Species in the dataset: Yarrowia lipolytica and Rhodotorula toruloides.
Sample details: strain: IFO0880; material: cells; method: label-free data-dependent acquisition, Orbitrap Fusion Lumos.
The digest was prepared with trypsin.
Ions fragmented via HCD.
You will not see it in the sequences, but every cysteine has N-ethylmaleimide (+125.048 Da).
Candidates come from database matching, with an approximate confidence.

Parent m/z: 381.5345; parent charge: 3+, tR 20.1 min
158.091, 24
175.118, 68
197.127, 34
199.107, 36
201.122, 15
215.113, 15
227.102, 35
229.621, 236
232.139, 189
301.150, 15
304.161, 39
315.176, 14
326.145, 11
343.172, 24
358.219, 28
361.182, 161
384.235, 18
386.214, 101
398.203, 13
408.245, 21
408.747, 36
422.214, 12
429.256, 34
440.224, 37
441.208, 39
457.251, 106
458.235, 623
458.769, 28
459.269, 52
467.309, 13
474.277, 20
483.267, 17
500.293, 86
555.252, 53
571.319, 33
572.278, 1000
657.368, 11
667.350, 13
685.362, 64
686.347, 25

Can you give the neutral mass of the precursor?
Mass (neutral) 1141.582 Da, computed as (m/z − 1.00728) × 3.

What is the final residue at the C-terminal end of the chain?
Residue: arginine (R).

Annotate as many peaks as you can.
175.118 [y1], 232.139 [y2], 361.182 [y3], 458.235 [y4], 229.621 [y4^2], 571.319 [y5], 686.347 [y6], 315.176 [b3], 158.091 [b3^2], 386.214 [b4], 457.251 [b5], 572.278 [b6], 685.362 [b7], 215.113 [y2-17], 343.172 [y3-18], 441.208 [y4-17], 440.224 [b5-17], 555.252 [b6-17], 667.350 [b7-18], 358.219 [a4], 429.256 [a5], 657.368 [a7], 199.107 [PE-28 internal], 227.102 [PE internal], 301.150 [ASAA internal]

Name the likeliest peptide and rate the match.
RASAADLPEGR (high)